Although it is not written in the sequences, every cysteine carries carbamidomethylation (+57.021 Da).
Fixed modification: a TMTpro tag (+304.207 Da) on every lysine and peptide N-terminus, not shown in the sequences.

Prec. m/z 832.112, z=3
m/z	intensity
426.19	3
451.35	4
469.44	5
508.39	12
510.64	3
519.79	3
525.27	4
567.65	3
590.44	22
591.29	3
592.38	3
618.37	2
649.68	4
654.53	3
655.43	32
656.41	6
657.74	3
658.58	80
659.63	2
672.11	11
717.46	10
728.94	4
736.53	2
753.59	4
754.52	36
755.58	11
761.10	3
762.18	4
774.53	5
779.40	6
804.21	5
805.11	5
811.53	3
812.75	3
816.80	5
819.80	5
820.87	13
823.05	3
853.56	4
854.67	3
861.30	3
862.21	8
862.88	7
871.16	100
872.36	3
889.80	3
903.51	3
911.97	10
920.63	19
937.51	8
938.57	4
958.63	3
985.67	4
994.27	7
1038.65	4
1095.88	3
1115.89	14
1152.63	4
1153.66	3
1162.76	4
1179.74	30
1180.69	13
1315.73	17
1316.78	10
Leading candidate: unidentified

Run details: The sample comes from Homo sapiens. Sample details: strain: HEK293A; material: cells; extract: streptavidin pulldown of biotinylated proteins; multiplexed conditions: Galphaq(Q209L)-TurboID, Galphaq(wild type)-TurboID, TurboID-CaaX control. For digestion, trypsin was used. Instrument and fragmentation method: Orbitrap Fusion, CID. MS2 resolution: low (0.5 m/z tolerance).